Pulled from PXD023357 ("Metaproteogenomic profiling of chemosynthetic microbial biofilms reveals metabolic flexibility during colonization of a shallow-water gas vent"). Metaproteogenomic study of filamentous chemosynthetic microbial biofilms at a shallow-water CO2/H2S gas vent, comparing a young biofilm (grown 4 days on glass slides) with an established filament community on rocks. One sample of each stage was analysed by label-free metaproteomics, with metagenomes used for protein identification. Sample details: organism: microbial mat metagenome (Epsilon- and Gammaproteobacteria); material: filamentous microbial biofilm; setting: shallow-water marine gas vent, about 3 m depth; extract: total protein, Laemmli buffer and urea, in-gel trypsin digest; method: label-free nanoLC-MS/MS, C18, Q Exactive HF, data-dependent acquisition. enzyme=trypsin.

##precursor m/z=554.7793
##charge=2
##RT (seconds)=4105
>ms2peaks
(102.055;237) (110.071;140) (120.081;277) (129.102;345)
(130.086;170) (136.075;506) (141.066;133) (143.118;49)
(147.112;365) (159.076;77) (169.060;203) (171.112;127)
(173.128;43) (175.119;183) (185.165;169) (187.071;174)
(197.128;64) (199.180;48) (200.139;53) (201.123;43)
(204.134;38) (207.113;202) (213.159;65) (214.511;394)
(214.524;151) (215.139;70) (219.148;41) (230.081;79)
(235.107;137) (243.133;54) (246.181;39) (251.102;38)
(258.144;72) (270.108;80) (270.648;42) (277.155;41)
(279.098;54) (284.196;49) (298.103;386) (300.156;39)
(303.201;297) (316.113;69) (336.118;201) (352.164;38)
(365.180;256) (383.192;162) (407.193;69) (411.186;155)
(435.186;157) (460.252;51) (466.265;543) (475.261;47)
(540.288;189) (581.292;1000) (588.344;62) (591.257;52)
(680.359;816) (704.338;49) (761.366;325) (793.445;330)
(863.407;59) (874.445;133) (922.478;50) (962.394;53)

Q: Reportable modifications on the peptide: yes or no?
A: None.

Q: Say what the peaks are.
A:
| m/z | ion |
|---|---|
| 147.11 | y_1 +K |
| 246.18 | y_2 +V |
| 303.20 | y_3 +G |
| 466.27 | y_4 +Y |
| 581.29 | y_5 +D |
| 680.36 | y_6 +V |
| 793.45 | y_7 +L |
| 922.48 | y_8 +E |
| 187.07 | b_2 +EG |
| 316.11 | b_3 +E |
| 129.10 | y_1-H2O |
| 130.09 | y_1-NH3 |
| 169.06 | b_2-H2O |
| 298.10 | b_3-H2O |
| 411.19 | b_4-H2O |
| 102.06 | a_1 |
| 159.08 | a_2 |
| 185.17 | internal-LV-CO |
| 213.16 | internal-LV |
| 215.14 | internal-EL-CO |
| 243.13 | internal-EL |
| 251.10 | internal-DY-CO |
| 279.10 | internal-DY |
| 300.16 | internal-GEL |
| 336.12 | internal-DYG |
| 435.19 | internal-VDYG |
| 136.08 | Y immonium |

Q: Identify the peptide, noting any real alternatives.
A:
- EGELVDYGVK (99%)

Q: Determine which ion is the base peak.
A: The peak at m/z 581.292 belongs to y_5, i.e. the last 5 residues (DYGVK), charge 1+.